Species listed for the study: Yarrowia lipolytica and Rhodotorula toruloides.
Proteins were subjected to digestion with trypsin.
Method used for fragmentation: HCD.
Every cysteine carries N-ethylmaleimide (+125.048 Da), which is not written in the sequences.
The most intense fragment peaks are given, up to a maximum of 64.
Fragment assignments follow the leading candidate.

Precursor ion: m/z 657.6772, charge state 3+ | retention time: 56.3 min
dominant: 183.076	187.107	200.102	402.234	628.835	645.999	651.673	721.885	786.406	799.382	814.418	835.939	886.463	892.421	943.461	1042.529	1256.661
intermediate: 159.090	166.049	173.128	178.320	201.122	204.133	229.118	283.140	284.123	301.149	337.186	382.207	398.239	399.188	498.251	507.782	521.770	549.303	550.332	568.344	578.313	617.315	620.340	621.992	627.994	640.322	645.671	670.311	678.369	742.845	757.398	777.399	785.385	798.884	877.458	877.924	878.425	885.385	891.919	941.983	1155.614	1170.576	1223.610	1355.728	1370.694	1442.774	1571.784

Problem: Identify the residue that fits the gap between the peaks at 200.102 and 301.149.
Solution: They sit 101.047 apart, and that matches threonine (T) (residue mass 101.048).

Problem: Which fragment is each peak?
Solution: y2 +GK = 204.133 | y4 +PT = 402.234 | y5 +F = 549.303 | y6 +A = 620.340 | y7 +H = 757.398 | y8 +G = 814.418 | y9 +E = 943.461 | y10 +V = 1042.529 | y10^2+ = 521.770 | y11 +L = 1155.614 | y11^2+ = 578.313 | y12 +T = 1256.661 | y12^2+ = 628.835 | y13 +V = 1355.728 | y13^2+ = 678.369 | y14 +S = 1442.774 | y14^2+ = 721.885 | y15^2+ +E = 786.406 | y16^2+ +V = 835.939 | y17^2+ +T = 886.463 | b2 +AQ = 200.102 | b3 +T = 301.149 | y2-NH3 = 187.107 | y15-H2O^2+ = 777.399 | y17-H2O^2+ = 877.458 | y18-NH3^2+ = 941.983 | b2-NH3 = 183.076 | b3-H2O = 283.140 | b3-NH3 = 284.123 | b4-H2O = 382.207 | b8-NH3 = 799.382 | p-H2O^3+ = 651.673 | internal TV-CO = 173.128 | internal TV = 201.122 | internal VE = 229.118

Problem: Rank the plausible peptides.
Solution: {"AQTVESVTLVEGHAFPTGK": 0.99}

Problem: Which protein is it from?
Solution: RHTO0S18e01684g1_1 (RHTO0S_18e01684g, A0A061BN77, Rhodotorula toruloides), residues 5 to 23 (other genes whose proteins hold it: 3).

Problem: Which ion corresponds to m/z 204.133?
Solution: m/z: 204.133 | Ion: y2 | Description: the last 2 residues (GK), charge 1+